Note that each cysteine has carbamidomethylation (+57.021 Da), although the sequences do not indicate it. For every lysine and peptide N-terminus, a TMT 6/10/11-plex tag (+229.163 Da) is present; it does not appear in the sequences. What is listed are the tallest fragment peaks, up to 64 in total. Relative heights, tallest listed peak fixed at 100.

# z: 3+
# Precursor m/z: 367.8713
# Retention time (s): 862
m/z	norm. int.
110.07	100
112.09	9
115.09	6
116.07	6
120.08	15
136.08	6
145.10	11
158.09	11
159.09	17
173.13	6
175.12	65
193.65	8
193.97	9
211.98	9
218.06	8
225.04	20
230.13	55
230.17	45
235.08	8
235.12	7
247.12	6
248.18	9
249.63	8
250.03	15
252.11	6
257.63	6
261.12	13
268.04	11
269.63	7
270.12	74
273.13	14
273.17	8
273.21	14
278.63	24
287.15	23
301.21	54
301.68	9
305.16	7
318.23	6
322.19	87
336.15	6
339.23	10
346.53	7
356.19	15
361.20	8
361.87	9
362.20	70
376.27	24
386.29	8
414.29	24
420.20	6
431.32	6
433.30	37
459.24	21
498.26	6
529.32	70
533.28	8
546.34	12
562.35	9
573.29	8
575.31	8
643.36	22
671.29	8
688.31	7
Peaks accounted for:
175.12  y1
322.19  y2
459.24  y3
230.13  y3²⁺
573.29  y4
287.15  y4²⁺
688.31  y5
301.21  b1
414.29  b2
529.32  b3
643.36  b4
158.09  y1-NH3
305.16  y2-NH3
278.63  y4-NH3²⁺
671.29  y5-NH3
336.15  y5-NH3²⁺
273.21  a1
386.29  a2
361.87  prec-H2O³⁺
362.20  prec-NH3³⁺
252.11  internal NH
110.07  imm H
112.09  imm R-NH3
120.08  imm F
230.17  intact tag
Suggested sequence: AIDNHFR
Match probability: 99%
Modifications: only the fixed ones
Elemental formula: C46[13C]4H77N14[15N]O13
Theoretical neutral mass: 1100.5930 Da
Precursor mass error: -0.8 ppm
Share of listed intensity explained: 62%
Cleavages seen: 6 of 6
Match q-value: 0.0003
Neutral mass: 1100.592 Da
Specificity: one end was not made by the enzyme
Residues whose order the peaks leave open: none

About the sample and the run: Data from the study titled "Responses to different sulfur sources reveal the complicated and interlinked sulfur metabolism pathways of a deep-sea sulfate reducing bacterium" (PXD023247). Sample origin: Oceanidesulfovibrio marinus. Sample details: run type: fraction series; strain: CS1; material: cells. Protease used: trypsin. Acquisition details: instrument Q Exactive Plus, fragmentation HCD.